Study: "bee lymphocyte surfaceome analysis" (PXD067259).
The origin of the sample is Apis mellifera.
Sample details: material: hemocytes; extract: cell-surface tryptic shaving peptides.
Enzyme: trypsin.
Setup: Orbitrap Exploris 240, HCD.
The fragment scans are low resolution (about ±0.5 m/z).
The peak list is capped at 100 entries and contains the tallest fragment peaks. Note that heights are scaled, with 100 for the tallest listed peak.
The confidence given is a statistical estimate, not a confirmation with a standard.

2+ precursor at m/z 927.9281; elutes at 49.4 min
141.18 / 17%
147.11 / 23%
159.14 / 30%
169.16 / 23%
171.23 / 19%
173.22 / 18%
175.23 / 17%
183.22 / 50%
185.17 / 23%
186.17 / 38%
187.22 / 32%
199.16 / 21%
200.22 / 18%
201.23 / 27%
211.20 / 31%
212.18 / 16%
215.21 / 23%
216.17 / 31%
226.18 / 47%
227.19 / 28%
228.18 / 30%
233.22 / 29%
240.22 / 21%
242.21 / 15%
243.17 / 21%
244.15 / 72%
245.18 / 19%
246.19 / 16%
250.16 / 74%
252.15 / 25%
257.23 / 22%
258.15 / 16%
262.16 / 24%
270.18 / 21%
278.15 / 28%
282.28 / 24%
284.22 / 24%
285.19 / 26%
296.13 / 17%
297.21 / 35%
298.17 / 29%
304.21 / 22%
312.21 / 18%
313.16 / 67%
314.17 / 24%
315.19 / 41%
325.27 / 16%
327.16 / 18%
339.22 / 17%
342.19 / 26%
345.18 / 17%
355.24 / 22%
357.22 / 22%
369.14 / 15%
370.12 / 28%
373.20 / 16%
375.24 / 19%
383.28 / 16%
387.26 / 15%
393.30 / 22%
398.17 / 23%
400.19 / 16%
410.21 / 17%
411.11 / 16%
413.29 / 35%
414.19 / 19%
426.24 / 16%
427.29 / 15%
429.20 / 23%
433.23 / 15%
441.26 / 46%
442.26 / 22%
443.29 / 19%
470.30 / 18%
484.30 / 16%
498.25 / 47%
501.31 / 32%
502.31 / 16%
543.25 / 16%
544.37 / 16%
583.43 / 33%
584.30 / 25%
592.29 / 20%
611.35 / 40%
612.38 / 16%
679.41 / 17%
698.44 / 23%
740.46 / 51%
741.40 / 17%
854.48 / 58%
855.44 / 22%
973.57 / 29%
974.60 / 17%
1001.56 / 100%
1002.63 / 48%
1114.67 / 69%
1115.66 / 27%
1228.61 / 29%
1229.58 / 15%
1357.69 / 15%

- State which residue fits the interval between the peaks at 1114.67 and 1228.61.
  Here the gap is 113.94, a match for asparagine (N) with its residue mass of 114.04.

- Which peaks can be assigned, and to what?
  313.16 [y2]; 498.25 [y4]; 304.21 [b3]; 441.26 [b4]; 611.35 [b6]; 740.46 [b7]; 501.31 [b9 2+]; 1114.67 [b10]; 1228.61 [b11]; 410.21 [y3-NH3]; 413.29 [a4]; 470.30 [a5]; 583.43 [a6]; 973.57 [a9]; 854.48 [y7 or b8]; 1001.56 [y8 or b9]; 1357.69 [y11 or b12]; 612.38 [b6 isotope]; 1229.58 [b11 isotope]

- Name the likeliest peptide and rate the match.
  GVFHGLENFINEANYM - 99%

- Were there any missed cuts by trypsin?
  Missed sites: 0.

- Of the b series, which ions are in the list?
  b3, b4, b6, b7, b9, b10 and b11.

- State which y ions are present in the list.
  y2 and y4.

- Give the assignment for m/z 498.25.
  Ion y4 is the peak at m/z 498.25: the last 4 residues (ANYM), charge 1+.